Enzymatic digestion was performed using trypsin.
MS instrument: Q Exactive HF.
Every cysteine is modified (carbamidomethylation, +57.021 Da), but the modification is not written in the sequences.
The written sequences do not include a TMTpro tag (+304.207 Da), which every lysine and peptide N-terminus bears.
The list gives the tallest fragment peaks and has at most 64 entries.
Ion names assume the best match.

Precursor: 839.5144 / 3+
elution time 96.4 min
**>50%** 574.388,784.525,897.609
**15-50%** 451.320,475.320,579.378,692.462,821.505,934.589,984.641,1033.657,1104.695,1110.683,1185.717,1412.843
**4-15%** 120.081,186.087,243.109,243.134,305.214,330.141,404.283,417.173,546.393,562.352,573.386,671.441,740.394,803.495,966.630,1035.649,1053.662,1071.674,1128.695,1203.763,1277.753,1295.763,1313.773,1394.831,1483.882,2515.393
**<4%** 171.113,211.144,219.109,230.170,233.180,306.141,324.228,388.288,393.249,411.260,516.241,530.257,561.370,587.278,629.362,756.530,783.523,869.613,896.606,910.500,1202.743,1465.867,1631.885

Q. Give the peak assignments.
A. 451.320 = y1 +K, 579.378 = y2 +Q, 692.462 = y3 +L, 821.505 = y4 +E, 411.260 = y4^2+, 934.589 = y5 +L, 1033.657 = y6 +V, 1104.695 = y7 +A, 1203.763 = y8 +V, 404.283 = b1 +V, 475.320 = b2 +A, 574.388 = b3 +V, 671.441 = b4 +P, 784.525 = b5 +L, 897.609 = b6 +L, 984.641 = b7 +S, 1071.674 = b8 +S, 1128.695 = b9 +G, 1185.717 = b10 +G, 1313.773 = b11 +Q, 1412.843 = b12 +V, 1483.882 = b13 +A, 561.370 = y2-H2O, 562.352 = y2-NH3, 803.495 = y4-H2O, 966.630 = b7-H2O, 1053.662 = b8-H2O, 1110.683 = b9-H2O, 1295.763 = b11-H2O, 1394.831 = b12-H2O, 1465.867 = b13-H2O, 546.393 = a3, 756.530 = a5, 869.613 = a6, 171.113 = int AV, 186.087 = int GQ, 211.144 = int PL, 243.109 = int GGQ, 243.134 = int LE, 324.228 = int PLL, 330.141 = int SGGQ, 305.214 = cleaved tag

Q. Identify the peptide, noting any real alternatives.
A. VAVPLLSSGGQVAVLELQK (confidence 0.99)